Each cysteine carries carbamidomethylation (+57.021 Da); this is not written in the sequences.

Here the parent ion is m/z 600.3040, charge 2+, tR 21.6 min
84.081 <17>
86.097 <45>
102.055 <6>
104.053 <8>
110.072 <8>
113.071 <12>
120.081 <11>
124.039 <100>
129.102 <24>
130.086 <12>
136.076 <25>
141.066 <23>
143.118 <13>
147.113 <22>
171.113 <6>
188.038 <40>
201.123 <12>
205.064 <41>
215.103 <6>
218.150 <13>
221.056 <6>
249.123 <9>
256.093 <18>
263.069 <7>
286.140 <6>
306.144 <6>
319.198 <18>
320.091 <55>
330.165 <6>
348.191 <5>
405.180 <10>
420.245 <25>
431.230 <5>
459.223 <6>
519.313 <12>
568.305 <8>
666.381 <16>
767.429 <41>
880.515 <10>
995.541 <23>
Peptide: GM(ox)DITFVTTAK (confident)
Calculated mass: 1198.5904 Da | Cleavages seen: 9 of 10 | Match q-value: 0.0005 | Order not shown by the fragments: G1-M2
Annotated peaks: imm K-NH3 (84.08), imm L/I (86.10), imm M (104.05), imm F (120.08), y1-H2O (129.10), y1-NH3 (130.09), b2-CH4SO (141.07), y1 (147.11), y2-NH3 (201.12), b2 (205.06), y2 (218.15), int TF (249.12), b3-CH4SO (256.09), int M(ox)D (263.07), y3 (319.20), b3 (320.09), int DIT (330.17), int TFV (348.19), y4 (420.25), y5 (519.31), precursor-CH4SO++ (568.31), y6 (666.38), y7 (767.43), y8 (880.52), y9 (995.54)

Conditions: Proteins were cut into peptides with trypsin. Note that the data were acquired on Q Exactive with HCD fragmentation.